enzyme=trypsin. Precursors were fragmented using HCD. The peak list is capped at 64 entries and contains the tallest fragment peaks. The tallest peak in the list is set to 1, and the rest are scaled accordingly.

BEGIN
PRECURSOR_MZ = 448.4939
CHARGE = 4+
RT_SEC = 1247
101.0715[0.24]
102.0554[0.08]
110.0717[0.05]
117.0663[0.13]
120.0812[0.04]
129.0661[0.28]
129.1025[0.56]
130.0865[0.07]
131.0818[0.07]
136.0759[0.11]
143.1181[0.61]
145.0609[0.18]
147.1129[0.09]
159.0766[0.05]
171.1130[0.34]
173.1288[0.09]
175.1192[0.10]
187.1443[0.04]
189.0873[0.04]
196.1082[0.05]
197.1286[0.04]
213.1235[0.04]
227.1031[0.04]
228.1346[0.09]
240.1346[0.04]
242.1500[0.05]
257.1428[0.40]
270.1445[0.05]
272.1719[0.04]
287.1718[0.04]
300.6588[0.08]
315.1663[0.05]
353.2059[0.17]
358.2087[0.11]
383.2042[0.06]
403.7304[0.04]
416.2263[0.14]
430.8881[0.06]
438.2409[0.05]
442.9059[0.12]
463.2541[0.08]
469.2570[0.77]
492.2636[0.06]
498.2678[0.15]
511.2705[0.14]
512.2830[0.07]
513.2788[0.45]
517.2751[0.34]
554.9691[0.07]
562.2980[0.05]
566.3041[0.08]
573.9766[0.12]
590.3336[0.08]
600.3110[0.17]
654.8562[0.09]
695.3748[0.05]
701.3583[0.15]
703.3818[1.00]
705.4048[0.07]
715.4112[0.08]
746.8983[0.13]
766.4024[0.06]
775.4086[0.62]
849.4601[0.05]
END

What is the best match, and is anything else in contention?
#1 AGLGSPERPPKTSPGSPR	confident

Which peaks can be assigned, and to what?
703.3818,y13++
469.2570,y13+++
775.4086,y15++
143.1181,internal GL-CO
513.2788,y5
257.1428,y5++
171.1130,internal GL
517.2751,y15+++
129.0661,b2
101.0715,a2
145.0609,internal GS
600.3110,y6
701.3583,y7
498.2678,y14+++
416.2263,y4
117.0663,internal GS-CO
746.8983,y14++
573.9766,y17+++
175.1192,y1
654.8562,y12++
228.1346,internal GLG
590.3336,y11++
300.6588,y6++
102.0554,E immonium
705.4048,internal PERPPK
554.9691,y16+++
512.2830,y10++
766.4024,y15-H2O++
383.2042,internal PER
315.1663,internal GLGS
242.1500,b3
272.1719,y2
227.1031,internal PE
189.0873,internal TS

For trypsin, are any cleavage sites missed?
The number of missed sites is 1: after K11.

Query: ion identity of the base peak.
The m/z 703.3818 peak is y13++, meaning the last 13 residues (PERPPKTSPGSPR), charge 2+.

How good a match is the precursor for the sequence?
Computed m/z 448.4932, giving +1.7 ppm error.

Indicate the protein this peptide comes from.
Coiled-coil domain-containing protein 86 (CCDC86, Q9H6F5), residues 54 to 71.